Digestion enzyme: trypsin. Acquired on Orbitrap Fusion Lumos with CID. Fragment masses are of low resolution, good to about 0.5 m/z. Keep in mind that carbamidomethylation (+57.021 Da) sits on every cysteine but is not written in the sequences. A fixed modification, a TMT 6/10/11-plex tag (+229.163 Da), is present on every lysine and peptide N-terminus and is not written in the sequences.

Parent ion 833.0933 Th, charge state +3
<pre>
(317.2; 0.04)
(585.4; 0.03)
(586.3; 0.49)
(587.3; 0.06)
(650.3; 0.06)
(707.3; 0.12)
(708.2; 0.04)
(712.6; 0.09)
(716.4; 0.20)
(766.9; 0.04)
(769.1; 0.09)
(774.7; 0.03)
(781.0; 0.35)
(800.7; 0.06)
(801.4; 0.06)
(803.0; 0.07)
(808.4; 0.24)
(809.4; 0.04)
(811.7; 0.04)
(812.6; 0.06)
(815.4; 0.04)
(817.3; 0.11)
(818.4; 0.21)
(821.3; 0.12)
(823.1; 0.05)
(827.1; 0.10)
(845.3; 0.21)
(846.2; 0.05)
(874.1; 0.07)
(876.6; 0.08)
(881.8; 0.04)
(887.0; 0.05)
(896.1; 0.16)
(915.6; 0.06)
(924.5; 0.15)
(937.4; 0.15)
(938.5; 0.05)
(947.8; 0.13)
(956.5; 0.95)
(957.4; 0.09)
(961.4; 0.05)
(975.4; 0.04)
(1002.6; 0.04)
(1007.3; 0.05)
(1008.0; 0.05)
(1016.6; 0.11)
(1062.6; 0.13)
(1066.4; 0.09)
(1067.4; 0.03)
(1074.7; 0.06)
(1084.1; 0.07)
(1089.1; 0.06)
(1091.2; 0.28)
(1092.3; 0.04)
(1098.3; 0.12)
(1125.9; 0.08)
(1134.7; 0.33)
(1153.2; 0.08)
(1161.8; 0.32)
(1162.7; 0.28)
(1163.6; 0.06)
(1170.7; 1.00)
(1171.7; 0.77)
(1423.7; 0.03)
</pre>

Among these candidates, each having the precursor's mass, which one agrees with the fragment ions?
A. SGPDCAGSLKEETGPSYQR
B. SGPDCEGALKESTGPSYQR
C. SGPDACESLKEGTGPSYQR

It is A, SGPDCAGSLKEETGPSYQR. Matched ions (b and y): 27 for A, 16 for B and 15 for C.

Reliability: confident
Assigned peaks: 317.2 -> b1 | 586.3 -> b4 | 587.3 -> b4 13C | 650.3 -> y5 | 707.3 -> y6 | 708.2 -> y6 13C | 712.6 -> y10^2 | 716.4 -> b10^2 | 769.1 -> y11^2 | 781.0 -> b11^2 | 808.4 -> y7 | 809.4 -> y7 13C | 812.6 -> y12^2 | 817.3 -> b6 | 827.1 -> parent-18^3 | 845.3 -> b12^2 | 876.6 -> y14^2 | 887.0 -> b13-18^2 | 896.1 -> b13^2 | 915.6 -> b14-18^2 | 924.5 -> b14^2 | 937.4 -> y8 | 938.5 -> y8 13C | 956.5 -> y15^2 | 961.4 -> b8 | 1016.6 -> b16^2 | 1062.6 -> y17^2 | 1066.4 -> y9 | 1067.4 -> y9 13C | 1089.1 -> b17-18^2 | 1091.2 -> y18^2 | 1098.3 -> b17^2 | 1153.2 -> b18-18^2 | 1161.8 -> b18^2 | 1423.7 -> y10